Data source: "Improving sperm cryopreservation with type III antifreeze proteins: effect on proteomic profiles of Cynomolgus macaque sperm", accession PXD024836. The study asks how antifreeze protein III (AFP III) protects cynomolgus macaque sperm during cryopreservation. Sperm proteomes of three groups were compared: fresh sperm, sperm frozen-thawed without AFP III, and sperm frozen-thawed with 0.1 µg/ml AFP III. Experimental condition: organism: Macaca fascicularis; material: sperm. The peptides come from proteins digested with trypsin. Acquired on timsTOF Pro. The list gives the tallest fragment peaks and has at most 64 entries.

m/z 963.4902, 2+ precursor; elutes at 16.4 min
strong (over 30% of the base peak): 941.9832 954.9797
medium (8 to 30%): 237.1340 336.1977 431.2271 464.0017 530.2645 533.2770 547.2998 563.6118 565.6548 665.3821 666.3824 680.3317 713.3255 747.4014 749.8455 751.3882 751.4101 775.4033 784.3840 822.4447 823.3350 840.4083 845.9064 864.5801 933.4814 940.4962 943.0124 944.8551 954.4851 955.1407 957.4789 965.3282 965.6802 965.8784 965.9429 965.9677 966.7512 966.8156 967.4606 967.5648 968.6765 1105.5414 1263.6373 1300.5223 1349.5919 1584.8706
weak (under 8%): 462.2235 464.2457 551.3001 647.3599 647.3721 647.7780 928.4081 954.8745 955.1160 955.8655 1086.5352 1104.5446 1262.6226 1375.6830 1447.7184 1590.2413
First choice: HVVQSISAEQEK[Carbamyl]ETVAK (prob. 30%); else HVVQSISAEQEKETVAK[Carbamyl] (prob. 10%)
The site of the modification is ambiguous.
Neutral mass: 1924.966 Da
Assignments (first sequence): 237.1340: b2, 336.1977: b3, 533.2770: b5-18, 547.2998: y5, 551.3001: b5, 647.3599: b6-17, 751.4101: b7, 822.4447: b8, 933.4814: b9-18, 954.4851: p-18^2, 954.9797: p-17^2, 1086.5352: y9-18, 1104.5446: y9, 1262.6226: y11, 1375.6830: y12